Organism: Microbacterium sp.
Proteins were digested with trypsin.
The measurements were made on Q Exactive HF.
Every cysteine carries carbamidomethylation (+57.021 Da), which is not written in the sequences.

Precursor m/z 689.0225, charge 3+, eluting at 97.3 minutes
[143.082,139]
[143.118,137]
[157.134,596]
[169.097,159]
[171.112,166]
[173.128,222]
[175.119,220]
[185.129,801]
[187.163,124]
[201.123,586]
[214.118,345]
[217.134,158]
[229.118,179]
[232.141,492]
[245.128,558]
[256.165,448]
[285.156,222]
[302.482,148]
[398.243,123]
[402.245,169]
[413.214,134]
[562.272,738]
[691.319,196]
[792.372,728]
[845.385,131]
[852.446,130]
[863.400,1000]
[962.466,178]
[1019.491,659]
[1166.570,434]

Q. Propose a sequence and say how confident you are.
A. IAAAAPFVSAFGVATECGIGR (0.99)

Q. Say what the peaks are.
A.
175.119 → y1
232.141 → y2
402.245 → y4
562.272 → y5
691.319 → y6
792.372 → y7
863.400 → y8
962.466 → y9
1019.491 → y10
1166.570 → y11
185.129 → b2
256.165 → b3
398.243 → b5
845.385 → y8-H2O
157.134 → a2
143.082 → internal AA
143.118 → internal VA-CO
169.097 → internal AP
171.112 → internal VA
214.118 → internal AAA
217.134 → internal PF-CO
245.128 → internal PF
285.156 → internal AAAA

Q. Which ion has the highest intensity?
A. The annotation at m/z 863.400 is y8, which stands for the last 8 residues (ATECGIGR), charge 1+.

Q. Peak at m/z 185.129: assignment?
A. At m/z 185.129 the ion is b2, which denotes the first 2 residues (IA), charge 1+.

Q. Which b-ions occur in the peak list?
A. b2, b3 and b5.

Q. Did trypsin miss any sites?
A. No.